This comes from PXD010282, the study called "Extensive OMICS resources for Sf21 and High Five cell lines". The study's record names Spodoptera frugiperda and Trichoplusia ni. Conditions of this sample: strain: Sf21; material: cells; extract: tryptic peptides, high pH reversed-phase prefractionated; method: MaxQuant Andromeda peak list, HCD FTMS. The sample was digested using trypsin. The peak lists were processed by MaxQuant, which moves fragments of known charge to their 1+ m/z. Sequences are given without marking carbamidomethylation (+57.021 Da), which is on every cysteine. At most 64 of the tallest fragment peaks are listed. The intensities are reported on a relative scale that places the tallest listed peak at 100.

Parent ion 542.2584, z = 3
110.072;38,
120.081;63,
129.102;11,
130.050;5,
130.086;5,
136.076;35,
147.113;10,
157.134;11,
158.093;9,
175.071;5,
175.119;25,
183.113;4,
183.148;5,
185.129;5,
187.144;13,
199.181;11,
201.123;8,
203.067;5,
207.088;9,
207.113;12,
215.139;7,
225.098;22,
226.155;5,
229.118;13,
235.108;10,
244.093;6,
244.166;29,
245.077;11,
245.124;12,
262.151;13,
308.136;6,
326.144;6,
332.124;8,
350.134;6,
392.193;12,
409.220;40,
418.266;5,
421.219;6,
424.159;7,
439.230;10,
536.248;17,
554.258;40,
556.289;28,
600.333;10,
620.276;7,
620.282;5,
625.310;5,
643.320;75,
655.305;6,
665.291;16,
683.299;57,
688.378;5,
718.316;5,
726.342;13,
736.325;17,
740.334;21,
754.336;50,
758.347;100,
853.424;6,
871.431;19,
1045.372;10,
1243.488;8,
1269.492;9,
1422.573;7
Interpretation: HSTLDEALDSFFSR (secure)
Formula: C71H105N19O25
Calculated mass: 1623.7529 Da
Precursor mass error: +0.3 ppm
Backbone bonds with an ion: 12 of 13
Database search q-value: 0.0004
Order not shown by the fragments: H1-S2
Annotation: 175.12 is y1 | 262.15 is y2 | 409.22 is y3 | 556.29 is y4 | 643.32 is y5 | 758.35 is y6 | 871.43 is y7 | 225.10 is b2 | 326.14 is b3 | 439.23 is b4 | 554.26 is b5 | 683.30 is b6 | 754.34 is b7 | 158.09 is y1-NH3 | 245.12 is y2-NH3 | 392.19 is y3-NH3 | 625.31 is y5-H2O | 740.33 is y6-H2O | 853.42 is y7-H2O | 207.09 is b2-H2O | 308.14 is b3-H2O | 421.22 is b4-H2O | 665.29 is b6-H2O | 736.33 is b7-H2O | 655.31 is a6 | 726.34 is a7 | 157.13 is internal AL-CO | 175.07 is internal DS-CO | 185.13 is internal AL | 187.14 is internal TL-CO | 201.12 is internal LD-CO | 203.07 is internal DS | 207.11 is internal SF-CO | 215.14 is internal TL | 229.12 is internal LD | 235.11 is internal SF | 245.08 is internal DE | 332.12 is internal DSF-H2O | 350.13 is internal DSF | 110.07 is immonium H | 120.08 is immonium F